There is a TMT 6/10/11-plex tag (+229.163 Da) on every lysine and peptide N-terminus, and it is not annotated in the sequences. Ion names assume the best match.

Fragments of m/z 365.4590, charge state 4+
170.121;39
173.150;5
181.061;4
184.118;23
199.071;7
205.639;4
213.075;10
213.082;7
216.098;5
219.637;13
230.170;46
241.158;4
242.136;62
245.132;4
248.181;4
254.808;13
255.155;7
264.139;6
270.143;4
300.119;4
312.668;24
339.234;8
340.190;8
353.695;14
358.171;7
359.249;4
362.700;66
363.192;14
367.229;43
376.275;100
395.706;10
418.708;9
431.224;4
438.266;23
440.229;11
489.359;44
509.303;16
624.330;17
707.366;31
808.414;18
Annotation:
* 376.275 = y1
* 367.229 = b1
* 184.118 = b1^2
* 270.143 = b3^2
* 363.192 = b5^2
* 359.249 = y1-17
* 707.366 = b5-18
* 339.234 = a1
* 230.170 = cleaved tag
Match: HGDSVRNSK picked at isotope +1
Conf.: 60%
Other candidates: HGDSVRN(deam)SK, probability 30%
Deamidation and a 13C precursor both add about 1 Da.
From protein: Keratin, type II cytoskeletal 1 (KRT1, P04264); Precursor neutral mass: 1457.807 Da (M+1 peak)

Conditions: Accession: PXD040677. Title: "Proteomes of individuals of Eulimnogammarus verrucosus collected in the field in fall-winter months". The origin of the sample is Eulimnogammarus verrucosus. Sample conditions: material: whole body; setting: lake littoral, field collected. Enzyme: trypsin. Acquisition instrument: Q Exactive HF. Fragments with a clear isotope pattern were recalculated as singly charged ions.